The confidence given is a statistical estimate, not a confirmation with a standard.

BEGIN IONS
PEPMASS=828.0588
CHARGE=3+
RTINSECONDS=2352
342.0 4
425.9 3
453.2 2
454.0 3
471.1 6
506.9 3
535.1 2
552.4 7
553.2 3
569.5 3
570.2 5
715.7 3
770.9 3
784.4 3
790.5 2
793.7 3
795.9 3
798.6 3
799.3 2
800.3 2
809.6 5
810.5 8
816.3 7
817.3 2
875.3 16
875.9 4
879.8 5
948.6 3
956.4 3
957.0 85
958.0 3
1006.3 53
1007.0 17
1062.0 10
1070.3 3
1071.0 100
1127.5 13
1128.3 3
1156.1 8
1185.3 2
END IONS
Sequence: NGGLEVYTGNYEDYLFQKSER
Probability: 99%
PTMs: none; Formula: C110H160N28O38; Theoretical neutral mass: 2481.1448 Da; Precursor error: +3.9 ppm; Matched intensity: 73%; Bonds covered: 6 of 20; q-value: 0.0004; Taxon: Trichococcus patagoniensis
Fragment matches: 1071.0 is y17²⁺, 957.0 is y15²⁺, 1006.3 is y16²⁺, 875.3 is y14²⁺, 1127.5 is y18²⁺, 1062.0 is y17-H2O²⁺, 1156.1 is y19²⁺, 471.1 is b5, 570.2 is b6, 342.0 is b4, 453.2 is b5-H2O

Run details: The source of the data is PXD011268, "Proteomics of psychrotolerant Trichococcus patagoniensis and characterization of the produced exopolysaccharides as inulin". The biological material was derived from Trichococcus patagoniensis. The sample: strain: DSM 18806T; material: cells; treatment: growth at 0 °C; extract: French press lysate, in-gel tryptic digest; fraction: gel slice b. Digestion enzyme: trypsin. Instrument: LTQ Orbitrap, CID. Expect fragment mass errors of up to 0.5 m/z.